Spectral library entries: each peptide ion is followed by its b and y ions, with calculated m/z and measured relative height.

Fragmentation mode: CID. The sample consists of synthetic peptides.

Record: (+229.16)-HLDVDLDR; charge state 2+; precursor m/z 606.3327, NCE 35
mz:175.119 int:140 [y1+]
mz:290.146 int:10 [y2+]
mz:367.229 int:150 [b1+]
mz:403.230 int:849 [y3+]
mz:405.221 int:100 [b5++]
mz:461.763 int:10 [b6++]
mz:480.313 int:110 [b2+]
mz:518.257 int:40 [y4+]
mz:519.277 int:80 [b7++]
mz:595.340 int:869 [b3+]
mz:617.325 int:719 [y5+]
mz:694.409 int:80 [b4+]
mz:732.352 int:120 [y6+]
mz:809.435 int:999 [b5+]
mz:845.436 int:200 [y7+]
mz:922.520 int:60 [b6+]
mz:1037.547 int:480 [b7+]

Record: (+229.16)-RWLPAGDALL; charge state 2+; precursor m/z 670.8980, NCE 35
mz:386.271 int:20 [b1+]
mz:427.266 int:30 [b5++]
mz:455.777 int:20 [b6++]
mz:513.290 int:999 [b7++]
mz:548.809 int:519 [b8++]
mz:572.351 int:20 [b2+]
mz:605.351 int:589 [b9++]
mz:656.361 int:50 [y7+]
mz:685.435 int:100 [b3+]
mz:853.525 int:20 [b5+]
mz:910.546 int:10 [b6+]
mz:1025.573 int:40 [b7+]
mz:1096.610 int:90 [b8+]
mz:1209.694 int:10 [b9+]

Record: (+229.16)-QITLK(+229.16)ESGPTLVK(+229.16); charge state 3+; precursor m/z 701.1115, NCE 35
mz:358.229 int:343 [b1+]
mz:376.276 int:656 [y1+]
mz:471.313 int:250 [b2+]
mz:475.344 int:156 [y2+]
mz:521.855 int:343 [b5++]
mz:530.316 int:62 [y8++]
mz:572.361 int:312 [b3+]
mz:586.376 int:437 [b6++]
mz:588.428 int:250 [y3+]
mz:629.892 int:687 [b7++]
mz:658.403 int:749 [b8++]
mz:685.445 int:250 [b4+]
mz:689.476 int:375 [y4+]
mz:706.929 int:31 [b9++]
mz:708.945 int:219 [y9++]
mz:757.453 int:406 [b10++]
mz:765.487 int:468 [y10++]
mz:786.529 int:343 [y5+]
mz:813.995 int:562 [b11++]
mz:816.011 int:593 [y11++]
mz:843.550 int:500 [y6+]
mz:863.529 int:437 [b12++]
mz:872.553 int:999 [y12++]
mz:930.582 int:406 [y7+]
mz:1059.625 int:219 [y8+]
mz:1171.745 int:125 [b6+]
mz:1258.777 int:31 [b7+]
mz:1315.799 int:62 [b8+]

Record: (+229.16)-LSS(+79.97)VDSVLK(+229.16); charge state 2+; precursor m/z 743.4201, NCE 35
mz:343.254 int:380 [b1+]
mz:376.276 int:639 [y1+]
mz:430.286 int:150 [b2+]
mz:445.281 int:40 [y6++]
mz:489.360 int:420 [y2+]
mz:528.781 int:60 [y7++]
mz:572.297 int:70 [y8++]
mz:588.428 int:190 [y3+]
mz:597.285 int:60 [b3+]
mz:675.460 int:999 [y4+]
mz:696.353 int:220 [b4+]
mz:790.487 int:300 [y5+]
mz:811.380 int:390 [b5+]
mz:889.556 int:460 [y6+]
mz:898.412 int:40 [b6+]
mz:997.480 int:50 [b7+]
mz:1056.554 int:50 [y7+]
mz:1110.565 int:200 [b8+]
mz:1143.586 int:70 [y8+]

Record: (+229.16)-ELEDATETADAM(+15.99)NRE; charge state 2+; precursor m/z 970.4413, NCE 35
mz:359.213 int:110 [b1+]
mz:418.204 int:20 [y3+]
mz:472.297 int:90 [b2+]
mz:601.339 int:190 [b3+]
mz:636.277 int:440 [y5+]
mz:670.275 int:10 [y12++]
mz:716.366 int:959 [b4+]
mz:734.796 int:10 [y13++]
mz:751.304 int:40 [y6+]
mz:787.404 int:140 [b5+]
mz:822.341 int:30 [y7+]
mz:888.451 int:130 [b6+]
mz:896.915 int:110 [b14++]
mz:923.389 int:100 [y8+]
mz:1017.494 int:240 [b7+]
mz:1052.431 int:50 [y9+]
mz:1118.542 int:80 [b8+]
mz:1153.479 int:70 [y10+]
mz:1189.579 int:70 [b9+]
mz:1224.516 int:400 [y11+]
mz:1304.605 int:999 [b10+]
mz:1339.543 int:90 [y12+]
mz:1375.643 int:70 [b11+]
mz:1468.586 int:40 [y13+]
mz:1522.678 int:20 [b12+]
mz:1581.670 int:50 [y14+]

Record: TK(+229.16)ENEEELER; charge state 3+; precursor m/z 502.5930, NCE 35
mz:175.119 int:240 [y1+]
mz:209.126 int:20 [y3++]
mz:230.160 int:180 [b2++]
mz:294.681 int:70 [b3++]
mz:304.162 int:300 [y2+]
mz:338.169 int:60 [y5++]
mz:351.703 int:170 [b4++]
mz:402.690 int:80 [y6++]
mz:416.224 int:480 [b5++]
mz:417.246 int:589 [y3+]
mz:459.313 int:939 [b2+]
mz:480.745 int:420 [b6++]
mz:524.233 int:120 [y8++]
mz:545.267 int:100 [b7++]
mz:546.288 int:789 [y4+]
mz:588.355 int:350 [b3+]
mz:601.809 int:90 [b8++]
mz:666.330 int:200 [b9++]
mz:675.331 int:999 [y5+]
mz:702.398 int:100 [b4+]
mz:804.373 int:280 [y6+]
mz:831.441 int:50 [b5+]
mz:918.416 int:80 [y7+]
mz:1047.459 int:20 [y8+]

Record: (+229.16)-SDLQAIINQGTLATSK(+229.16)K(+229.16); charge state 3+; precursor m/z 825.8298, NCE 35
mz:317.202 int:60 [b1+]
mz:367.270 int:60 [y2++]
mz:376.276 int:250 [y1+]
mz:410.786 int:70 [y3++]
mz:432.229 int:639 [b2+]
mz:461.310 int:160 [y4++]
mz:496.829 int:230 [y5++]
mz:545.313 int:220 [b3+]
mz:553.371 int:150 [y6++]
mz:603.895 int:110 [y7++]
mz:632.405 int:290 [y8++]
mz:673.372 int:509 [b4+]
mz:696.435 int:230 [y9++]
mz:733.534 int:230 [y2+]
mz:744.409 int:899 [b5+]
mz:753.456 int:609 [y10++]
mz:809.998 int:350 [y11++]
mz:820.566 int:170 [y3+]
mz:857.493 int:999 [b6+]
mz:866.540 int:350 [y12++]
mz:902.059 int:460 [y13++]
mz:921.613 int:739 [y4+]
mz:966.088 int:200 [y14++]
mz:970.577 int:659 [b7+]
mz:992.650 int:599 [y5+]
mz:1022.630 int:909 [y15++]
mz:1050.607 int:360 [b16++]
mz:1080.144 int:200 [y16++]
mz:1084.620 int:250 [b8+]
mz:1105.734 int:270 [y6+]
mz:1206.782 int:150 [y7+]
mz:1212.679 int:110 [b9+]
mz:1263.804 int:330 [y8+]
mz:1269.700 int:50 [b10+]
mz:1370.748 int:50 [b11+]
mz:1391.862 int:50 [y9+]
mz:1483.832 int:40 [b12+]
mz:1505.905 int:120 [y10+]
mz:1554.869 int:50 [b13+]
mz:1618.989 int:60 [y11+]
mz:1655.917 int:40 [b14+]
mz:1732.073 int:10 [y12+]
mz:1742.949 int:20 [b15+]

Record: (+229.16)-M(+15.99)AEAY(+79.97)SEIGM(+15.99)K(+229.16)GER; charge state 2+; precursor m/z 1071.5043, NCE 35
mz:304.162 int:10 [y2+]
mz:361.183 int:110 [y3+]
mz:377.206 int:210 [b1+]
mz:448.243 int:120 [b2+]
mz:577.285 int:420 [b3+]
mz:626.332 int:20 [y9++]
mz:648.322 int:170 [b4+]
mz:718.441 int:320 [y4+]
mz:747.847 int:20 [y10++]
mz:783.365 int:100 [y11++]
mz:847.887 int:70 [y12++]
mz:865.476 int:140 [y5+]
mz:883.405 int:150 [y13++]
mz:891.352 int:280 [b5+]
mz:919.927 int:90 [b12++]
mz:922.498 int:709 [y6+]
mz:978.384 int:110 [b6+]
mz:984.448 int:320 [b13++]
mz:1035.582 int:999 [y7+]
mz:1107.427 int:350 [b7+]
mz:1164.624 int:220 [y8+]
mz:1220.511 int:509 [b8+]
mz:1251.656 int:170 [y9+]
mz:1277.532 int:90 [b9+]
mz:1424.568 int:100 [b10+]
mz:1494.686 int:110 [y10+]
mz:1565.723 int:450 [y11+]
mz:1694.766 int:40 [y12+]
mz:1765.803 int:230 [y13+]
mz:1781.826 int:80 [b11+]
mz:1838.847 int:50 [b12+]
mz:1967.890 int:260 [b13+]

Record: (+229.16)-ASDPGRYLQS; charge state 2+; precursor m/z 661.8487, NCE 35
mz:301.207 int:10 [b1+]
mz:388.239 int:20 [b2+]
mz:503.266 int:989 [b3+]
mz:545.298 int:70 [b8++]
mz:609.327 int:80 [b9++]
mz:820.431 int:999 [y7+]

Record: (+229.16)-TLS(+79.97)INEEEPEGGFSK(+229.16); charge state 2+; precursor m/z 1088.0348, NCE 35
mz:331.218 int:40 [b1+]
mz:376.276 int:120 [y1+]
mz:444.302 int:80 [b2+]
mz:463.308 int:90 [y2+]
mz:475.761 int:10 [y7++]
mz:604.803 int:20 [y9++]
mz:610.376 int:40 [y3+]
mz:611.300 int:20 [b3+]
mz:667.398 int:60 [y4+]
mz:724.384 int:340 [b4+]
mz:838.427 int:90 [b5+]
mz:853.462 int:70 [y6+]
mz:866.387 int:20 [y13++]
mz:950.514 int:999 [y7+]
mz:967.470 int:140 [b6+]
mz:1079.557 int:50 [y8+]
mz:1096.512 int:40 [b7+]
mz:1208.600 int:300 [y9+]
mz:1225.555 int:350 [b8+]
mz:1322.608 int:20 [b9+]
mz:1337.642 int:130 [y10+]
mz:1451.650 int:390 [b10+]
mz:1508.672 int:30 [b11+]
mz:1564.769 int:130 [y12+]
mz:1565.693 int:100 [b12+]
mz:1712.762 int:20 [b13+]
mz:1731.768 int:50 [y13+]
mz:1799.794 int:10 [b14+]

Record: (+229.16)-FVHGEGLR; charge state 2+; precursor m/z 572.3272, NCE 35
mz:175.119 int:220 [y1+]
mz:237.637 int:20 [y4++]
mz:266.148 int:10 [y5++]
mz:288.203 int:70 [y2+]
mz:334.677 int:10 [y6++]
mz:335.697 int:40 [b4++]
mz:345.224 int:979 [y3+]
mz:377.239 int:599 [b1+]
mz:384.212 int:10 [y7++]
mz:400.219 int:130 [b5++]
mz:428.729 int:669 [b6++]
mz:474.267 int:70 [y4+]
mz:476.307 int:609 [b2+]
mz:485.271 int:230 [b7++]
mz:531.289 int:320 [y5+]
mz:613.366 int:440 [b3+]
mz:668.347 int:649 [y6+]
mz:670.387 int:210 [b4+]
mz:767.416 int:569 [y7+]
mz:799.430 int:999 [b5+]
mz:856.451 int:250 [b6+]
mz:969.536 int:529 [b7+]